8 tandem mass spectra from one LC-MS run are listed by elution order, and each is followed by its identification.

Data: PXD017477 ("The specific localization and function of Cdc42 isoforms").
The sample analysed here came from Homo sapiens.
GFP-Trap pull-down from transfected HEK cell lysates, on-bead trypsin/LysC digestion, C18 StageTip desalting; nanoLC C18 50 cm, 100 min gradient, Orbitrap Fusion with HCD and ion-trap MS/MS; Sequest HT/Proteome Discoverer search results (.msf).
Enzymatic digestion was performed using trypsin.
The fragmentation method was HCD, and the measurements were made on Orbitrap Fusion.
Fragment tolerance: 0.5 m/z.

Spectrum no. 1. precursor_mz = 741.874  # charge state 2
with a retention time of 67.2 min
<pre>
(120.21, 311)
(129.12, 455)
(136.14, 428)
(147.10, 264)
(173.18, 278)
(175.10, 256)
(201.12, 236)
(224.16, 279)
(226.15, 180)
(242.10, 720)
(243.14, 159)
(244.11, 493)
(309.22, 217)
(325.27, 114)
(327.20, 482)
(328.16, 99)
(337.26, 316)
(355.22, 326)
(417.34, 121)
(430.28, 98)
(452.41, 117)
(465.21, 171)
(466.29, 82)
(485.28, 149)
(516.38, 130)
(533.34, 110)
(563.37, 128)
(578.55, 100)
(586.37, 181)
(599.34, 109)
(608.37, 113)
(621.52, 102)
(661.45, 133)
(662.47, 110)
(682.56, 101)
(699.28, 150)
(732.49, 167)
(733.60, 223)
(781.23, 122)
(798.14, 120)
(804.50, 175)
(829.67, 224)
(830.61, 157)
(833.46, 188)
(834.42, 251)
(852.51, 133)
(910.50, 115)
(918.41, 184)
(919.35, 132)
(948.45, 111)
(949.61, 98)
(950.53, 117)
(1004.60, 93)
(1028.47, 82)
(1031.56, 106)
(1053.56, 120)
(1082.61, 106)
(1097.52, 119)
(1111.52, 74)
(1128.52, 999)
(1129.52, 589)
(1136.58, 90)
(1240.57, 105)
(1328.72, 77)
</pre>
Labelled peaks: 129.12 (y1-H2O); 147.10 (y1); 224.16 (b3-H2O); 226.15 (y2-H2O); 242.10 (b3); 244.11 (y2); 327.20 (a4); 337.26 (b4-H2O); 355.22 (b4); 430.28 (y3); 516.38 (y9 2+); 533.34 (y4); 586.37 (y5-H2O); 621.52 (y11 2+); 661.45 (b7-H2O); 732.49 (b8-H2O); 804.50 (y7); 918.41 (y8); 919.35 (y8 M+1); 950.53 (b10); 1031.56 (y9); 1053.56 (b11); 1111.52 (y10-NH3); 1128.52 (y10); 1129.52 (y10 M+1); 1328.72 (y12)
Match: PGSLPLNAEACWPK
ID confidence: 90%

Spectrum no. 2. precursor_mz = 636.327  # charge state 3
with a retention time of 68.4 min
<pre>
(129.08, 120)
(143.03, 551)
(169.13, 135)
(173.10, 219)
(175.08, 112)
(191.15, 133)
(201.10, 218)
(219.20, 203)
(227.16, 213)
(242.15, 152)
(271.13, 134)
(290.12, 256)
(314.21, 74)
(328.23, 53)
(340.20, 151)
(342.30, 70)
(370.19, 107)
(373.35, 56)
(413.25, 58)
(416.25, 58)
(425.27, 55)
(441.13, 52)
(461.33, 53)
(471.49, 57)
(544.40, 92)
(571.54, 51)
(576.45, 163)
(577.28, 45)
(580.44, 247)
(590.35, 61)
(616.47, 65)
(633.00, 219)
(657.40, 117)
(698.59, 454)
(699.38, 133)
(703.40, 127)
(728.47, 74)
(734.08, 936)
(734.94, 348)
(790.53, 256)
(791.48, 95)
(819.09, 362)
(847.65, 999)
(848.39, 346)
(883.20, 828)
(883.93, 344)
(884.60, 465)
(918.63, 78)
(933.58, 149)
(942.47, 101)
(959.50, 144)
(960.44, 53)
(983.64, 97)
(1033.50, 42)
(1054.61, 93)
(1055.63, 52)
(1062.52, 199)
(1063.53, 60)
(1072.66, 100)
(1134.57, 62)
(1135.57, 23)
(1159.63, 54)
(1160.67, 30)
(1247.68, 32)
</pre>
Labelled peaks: 143.03 (b2); 175.08 (y1); 271.13 (b4); 290.12 (y5 2+); 328.23 (b5); 413.25 (a6); 441.13 (b6); 461.33 (y4-NH3); 576.45 (y10 2+); 616.47 (b13 2+); 633.00 (y11 2+); 698.59 (y12 2+); 734.08 (y13 2+); 790.53 (y14 2+); 819.09 (y15 2+); 847.65 (y16 2+); 883.20 (y17 2+); 918.63 (y18 2+); 1033.50 (y9-NH3); 1134.57 (y10-NH3); 1135.57 (y10-NH3 M+1); 1247.68 (y11-NH3)
Match: AAAGGLAMLTSMRPTLCSR
ID confidence: 90%

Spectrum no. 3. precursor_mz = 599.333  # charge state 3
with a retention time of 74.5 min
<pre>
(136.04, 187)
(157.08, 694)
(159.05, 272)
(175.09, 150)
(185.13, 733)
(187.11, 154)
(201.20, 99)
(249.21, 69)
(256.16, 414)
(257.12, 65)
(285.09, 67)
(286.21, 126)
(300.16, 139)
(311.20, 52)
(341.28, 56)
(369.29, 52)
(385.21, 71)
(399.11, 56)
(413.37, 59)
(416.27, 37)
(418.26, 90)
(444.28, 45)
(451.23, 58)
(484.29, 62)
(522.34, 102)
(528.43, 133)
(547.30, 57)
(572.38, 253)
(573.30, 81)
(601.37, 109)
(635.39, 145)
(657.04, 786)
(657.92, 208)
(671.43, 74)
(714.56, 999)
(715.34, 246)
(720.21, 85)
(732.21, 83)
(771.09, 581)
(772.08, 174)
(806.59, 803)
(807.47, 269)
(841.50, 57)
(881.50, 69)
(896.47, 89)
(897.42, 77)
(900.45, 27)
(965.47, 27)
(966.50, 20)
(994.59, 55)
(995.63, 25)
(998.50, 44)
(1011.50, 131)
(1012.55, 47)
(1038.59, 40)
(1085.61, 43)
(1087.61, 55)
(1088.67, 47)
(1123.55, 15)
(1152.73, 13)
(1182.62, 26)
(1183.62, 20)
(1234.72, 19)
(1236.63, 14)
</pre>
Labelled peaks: 157.08 (a2 or y1-H2O); 159.05 (W immonium); 175.09 (y1); 185.13 (b2); 256.16 (b3); 341.28 (a4); 369.29 (b4); 418.26 (y3); 444.28 (y7 2+); 484.29 (b5); 528.43 (y9 2+); 657.04 (y12 2+); 714.56 (y13 2+); 771.09 (y14 2+); 806.59 (y15 2+); 1038.59 (y9-NH3); 1182.62 (y11-NH3); 1183.62 (y11-NH3 M+1)
Match: ALALDLGSPAALREWGR
ID confidence: 99%
PTMs: none
Explained intensity: 60%

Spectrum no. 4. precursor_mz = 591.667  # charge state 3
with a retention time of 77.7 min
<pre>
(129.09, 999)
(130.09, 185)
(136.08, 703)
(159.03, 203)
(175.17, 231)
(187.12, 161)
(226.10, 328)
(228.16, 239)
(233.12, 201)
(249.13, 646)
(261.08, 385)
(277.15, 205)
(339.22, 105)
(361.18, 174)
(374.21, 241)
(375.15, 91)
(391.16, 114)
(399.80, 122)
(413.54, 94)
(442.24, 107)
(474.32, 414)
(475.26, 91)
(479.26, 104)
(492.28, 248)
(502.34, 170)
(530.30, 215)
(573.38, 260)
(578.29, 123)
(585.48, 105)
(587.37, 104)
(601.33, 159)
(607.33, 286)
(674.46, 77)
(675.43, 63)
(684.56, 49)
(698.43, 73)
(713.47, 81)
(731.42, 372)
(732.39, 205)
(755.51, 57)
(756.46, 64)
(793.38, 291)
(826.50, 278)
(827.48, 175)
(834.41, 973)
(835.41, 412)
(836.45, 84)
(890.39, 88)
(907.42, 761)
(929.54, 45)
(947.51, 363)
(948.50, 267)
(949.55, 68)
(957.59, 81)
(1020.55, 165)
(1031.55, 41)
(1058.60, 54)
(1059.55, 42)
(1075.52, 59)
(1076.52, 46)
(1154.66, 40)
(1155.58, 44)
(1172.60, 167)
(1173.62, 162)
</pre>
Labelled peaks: 136.08 (Y immonium); 159.03 (W immonium); 175.17 (y1); 228.16 (b2); 361.18 (y2); 474.32 (y3); 475.26 (y3 M+1); 573.38 (y4); 674.46 (y5); 698.43 (b6); 713.47 (y6-H2O); 731.42 (y6); 732.39 (y6 M+1); 826.50 (b7); 827.48 (b7 M+1); 834.41 (y7); 835.41 (y7 M+1); 929.54 (y8-H2O); 947.51 (y8); 948.50 (y8 M+1); 1058.60 (y9-NH3); 1059.55 (y9-NH3 M+1); 1075.52 (y9); 1076.52 (y9 M+1); 1154.66 (y10-H2O); 1155.58 (y10-NH3); 1172.60 (y10)
Match: VKPYLPQICGTVLWR
ID confidence: 90%

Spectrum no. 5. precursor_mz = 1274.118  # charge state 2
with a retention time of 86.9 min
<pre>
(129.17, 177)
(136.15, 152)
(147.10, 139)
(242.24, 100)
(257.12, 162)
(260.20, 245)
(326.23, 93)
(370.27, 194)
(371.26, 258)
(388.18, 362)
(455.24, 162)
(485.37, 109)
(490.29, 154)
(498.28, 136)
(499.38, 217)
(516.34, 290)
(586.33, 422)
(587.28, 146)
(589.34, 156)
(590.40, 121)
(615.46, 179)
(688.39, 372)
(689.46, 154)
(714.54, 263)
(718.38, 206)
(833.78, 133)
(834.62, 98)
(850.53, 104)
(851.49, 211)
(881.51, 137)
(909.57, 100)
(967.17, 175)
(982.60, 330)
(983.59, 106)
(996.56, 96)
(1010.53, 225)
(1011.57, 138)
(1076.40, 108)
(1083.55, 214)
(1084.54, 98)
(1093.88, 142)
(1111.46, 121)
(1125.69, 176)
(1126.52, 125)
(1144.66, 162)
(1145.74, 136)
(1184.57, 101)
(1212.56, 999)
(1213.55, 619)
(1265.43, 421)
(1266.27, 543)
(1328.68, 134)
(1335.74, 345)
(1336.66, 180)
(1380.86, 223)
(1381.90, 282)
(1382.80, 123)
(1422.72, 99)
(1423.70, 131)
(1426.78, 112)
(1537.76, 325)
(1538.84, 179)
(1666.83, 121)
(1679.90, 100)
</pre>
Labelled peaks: 129.17 (a1 or y1-H2O); 136.15 (Y immonium); 147.10 (y1); 242.24 (y2-H2O); 260.20 (y2); 370.27 (y3-H2O); 371.26 (y3-NH3); 388.18 (y3); 490.29 (b4); 498.28 (y4-H2O); 499.38 (y4-NH3); 516.34 (y4); 589.34 (b5); 615.46 (y5); 688.39 (b6); 689.46 (b6 M+1); 718.38 (y6); 851.49 (b7); 881.51 (y7); 967.17 (b16 2+); 982.60 (b8); 983.59 (b8 M+1); 1010.53 (y8); 1011.57 (y8 M+1); 1083.55 (b9); 1084.54 (b9 M+1); 1125.69 (y9); 1126.52 (y9 M+1); 1144.66 (b19 2+); 1184.57 (a10); 1212.56 (b10); 1213.55 (b10 M+1); 1265.43 (precursor-H2O 2+); 1335.74 (y11); 1336.66 (y11 M+1); 1422.72 (b12); 1537.76 (b13); 1538.84 (b13 M+1); 1666.83 (b14)
Match: RGFEVVYMTEPIDEYCVQQLK
ID confidence: 90%

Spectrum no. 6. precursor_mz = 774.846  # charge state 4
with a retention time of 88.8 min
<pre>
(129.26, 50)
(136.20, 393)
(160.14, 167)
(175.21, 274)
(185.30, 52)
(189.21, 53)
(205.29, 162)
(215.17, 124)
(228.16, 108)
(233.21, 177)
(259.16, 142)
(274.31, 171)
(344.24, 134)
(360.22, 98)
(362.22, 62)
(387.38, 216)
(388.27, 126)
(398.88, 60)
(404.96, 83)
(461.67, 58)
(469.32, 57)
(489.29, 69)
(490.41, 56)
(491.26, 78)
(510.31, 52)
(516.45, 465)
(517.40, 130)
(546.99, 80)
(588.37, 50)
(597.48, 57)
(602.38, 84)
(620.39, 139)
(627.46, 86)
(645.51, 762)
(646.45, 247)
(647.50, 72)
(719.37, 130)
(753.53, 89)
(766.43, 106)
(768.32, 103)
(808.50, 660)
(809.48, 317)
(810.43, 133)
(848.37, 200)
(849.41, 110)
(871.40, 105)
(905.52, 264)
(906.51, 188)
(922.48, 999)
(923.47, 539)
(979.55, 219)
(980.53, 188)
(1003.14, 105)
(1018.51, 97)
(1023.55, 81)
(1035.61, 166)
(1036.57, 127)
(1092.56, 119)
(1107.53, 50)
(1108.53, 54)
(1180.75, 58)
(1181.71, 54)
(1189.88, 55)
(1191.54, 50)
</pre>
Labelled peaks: 136.20 (Y immonium); 175.21 (y1); 205.29 (a2); 215.17 (b2-H2O); 233.21 (b2); 274.31 (y2); 344.24 (b3-H2O); 360.22 (b6 2+); 362.22 (b3); 387.38 (y3); 404.96 (y6 2+); 491.26 (b4); 516.45 (y4); 517.40 (y4 M+1); 602.38 (b5-H2O); 620.39 (b5); 627.46 (y5-H2O); 645.51 (y5); 646.45 (y5 M+1); 719.37 (b6); 808.50 (y6); 809.48 (y6 M+1); 848.37 (b7); 849.41 (b7 M+1); 905.52 (y7-NH3); 906.51 (y7-NH3 M+1); 922.48 (y7); 923.47 (y7 M+1); 979.55 (b8); 1003.14 (y18 2+); 1035.61 (y8); 1036.57 (y8 M+1); 1092.56 (b9); 1180.75 (y21-H2O 2+); 1189.88 (y21 2+); 1191.54 (b10)
Match: MTEEEVEMLVAGHEDSNGCINYEELVR
ID confidence: 90%

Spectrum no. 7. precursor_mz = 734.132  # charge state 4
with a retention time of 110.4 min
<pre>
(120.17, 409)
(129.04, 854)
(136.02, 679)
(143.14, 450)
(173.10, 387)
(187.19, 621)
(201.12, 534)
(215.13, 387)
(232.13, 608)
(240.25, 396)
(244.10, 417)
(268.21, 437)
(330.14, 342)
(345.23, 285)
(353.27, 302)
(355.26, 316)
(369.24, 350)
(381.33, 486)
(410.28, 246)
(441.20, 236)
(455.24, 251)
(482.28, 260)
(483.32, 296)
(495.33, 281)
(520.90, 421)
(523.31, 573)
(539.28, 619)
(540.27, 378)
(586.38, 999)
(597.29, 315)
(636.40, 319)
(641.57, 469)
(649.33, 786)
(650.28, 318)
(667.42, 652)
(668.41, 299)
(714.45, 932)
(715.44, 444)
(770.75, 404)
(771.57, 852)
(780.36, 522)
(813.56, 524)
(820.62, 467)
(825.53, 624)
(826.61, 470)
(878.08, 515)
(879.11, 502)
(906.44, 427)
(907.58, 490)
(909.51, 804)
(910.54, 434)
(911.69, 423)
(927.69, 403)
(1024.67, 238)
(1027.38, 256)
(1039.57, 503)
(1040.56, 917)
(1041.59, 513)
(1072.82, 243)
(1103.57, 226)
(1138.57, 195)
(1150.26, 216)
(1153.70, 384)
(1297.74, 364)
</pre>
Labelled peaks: 143.14 (b2); 232.13 (y2); 345.23 (y3); 353.27 (b4); 410.28 (b5); 455.24 (y8 2+); 482.28 (y4); 483.32 (b10 2+); 495.33 (a6); 520.90 (y9 2+); 523.31 (b6); 539.28 (y5); 636.40 (b7); 649.33 (y6-H2O or y12 2+); 667.42 (y6); 668.41 (y6 M+1); 770.75 (y14 2+); 780.36 (y7); 820.62 (y15 2+); 878.08 (y16 2+); 909.51 (y8); 910.54 (y8 M+1); 927.69 (y17 2+); 1040.56 (y9); 1153.70 (y10); 1297.74 (y12)
Match: AALPGILSELDVDVNEGSLMELQGHIGR
ID confidence: 99%
PTMs: none
Explained intensity: 41%

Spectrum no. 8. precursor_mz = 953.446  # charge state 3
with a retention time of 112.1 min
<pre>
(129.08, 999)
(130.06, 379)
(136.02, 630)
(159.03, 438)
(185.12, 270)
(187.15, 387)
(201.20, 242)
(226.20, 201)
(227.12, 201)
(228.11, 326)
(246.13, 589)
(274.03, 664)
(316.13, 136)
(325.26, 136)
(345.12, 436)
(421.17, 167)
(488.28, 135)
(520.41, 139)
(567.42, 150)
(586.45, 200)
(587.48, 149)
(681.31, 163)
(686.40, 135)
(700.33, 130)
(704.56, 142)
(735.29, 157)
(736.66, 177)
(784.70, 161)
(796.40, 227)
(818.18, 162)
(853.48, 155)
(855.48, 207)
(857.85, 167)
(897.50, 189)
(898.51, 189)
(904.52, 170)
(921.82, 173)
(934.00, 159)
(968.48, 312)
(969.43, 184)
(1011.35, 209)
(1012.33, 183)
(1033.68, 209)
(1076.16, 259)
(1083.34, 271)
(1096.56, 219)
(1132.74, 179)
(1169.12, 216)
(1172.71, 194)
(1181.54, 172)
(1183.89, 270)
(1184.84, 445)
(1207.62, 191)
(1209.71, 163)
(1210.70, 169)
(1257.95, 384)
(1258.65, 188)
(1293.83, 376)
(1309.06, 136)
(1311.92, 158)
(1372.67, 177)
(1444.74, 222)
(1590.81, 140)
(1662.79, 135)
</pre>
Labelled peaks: 136.02 (Y immonium); 159.03 (W immonium); 226.20 (y3 2+); 246.13 (a2); 274.03 (b2); 345.12 (b3); 681.31 (y5); 796.40 (y6); 853.48 (y7); 968.48 (y8); 969.43 (y8 M+1); 1083.34 (y19 2+); 1096.56 (y9); 1183.89 (y21 2+); 1209.71 (y10); 1257.95 (y22 2+); 1372.67 (y11); 1590.81 (y13)
Match: SWAFSDTEAAMAFAYLKDGDVMLYR
ID confidence: 99%
PTMs: none
Explained intensity: 36%